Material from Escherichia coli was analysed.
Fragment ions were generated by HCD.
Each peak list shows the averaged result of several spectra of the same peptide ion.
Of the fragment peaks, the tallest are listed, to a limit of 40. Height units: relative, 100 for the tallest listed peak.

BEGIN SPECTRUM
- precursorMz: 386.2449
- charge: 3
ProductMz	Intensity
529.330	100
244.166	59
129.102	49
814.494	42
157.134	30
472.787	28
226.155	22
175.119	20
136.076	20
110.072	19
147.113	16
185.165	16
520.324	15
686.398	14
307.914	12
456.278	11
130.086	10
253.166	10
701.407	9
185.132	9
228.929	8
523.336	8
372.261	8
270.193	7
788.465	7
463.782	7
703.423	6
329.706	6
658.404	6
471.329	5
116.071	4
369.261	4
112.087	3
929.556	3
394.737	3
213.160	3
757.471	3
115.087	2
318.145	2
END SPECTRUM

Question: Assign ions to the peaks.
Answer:
  112.09 imm(R-NH3)
  129.10 y1-H2O
  130.09 y1-NH3
  136.08 imm(Y)
  147.11 y1
  185.13 b3^2
  185.17 a2
  213.16 b2
  226.16 y2-H2O
  244.17 y2
  253.17 b5-H2O^2
  270.19 int LR
  318.15 int PGY
  369.26 b3
  372.26 y3
  394.74 y7^2
  471.33 y4
  472.79 y8^2
  523.34 b5
  529.33 y9^2
  658.40 a6
  686.40 b6
  788.47 y7

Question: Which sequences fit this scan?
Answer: VLRPGYVKPK
Chance of being right: 0.99
Could also be: none close

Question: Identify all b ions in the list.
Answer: b2, b3, b5 and b6.

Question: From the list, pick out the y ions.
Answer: y1, y2, y3, y4, y7, y8 and y9.

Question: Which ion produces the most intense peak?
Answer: The signal at m/z 529.330 is annotated y9^2: the last 9 residues (LRPGYVKPK), charge 2+.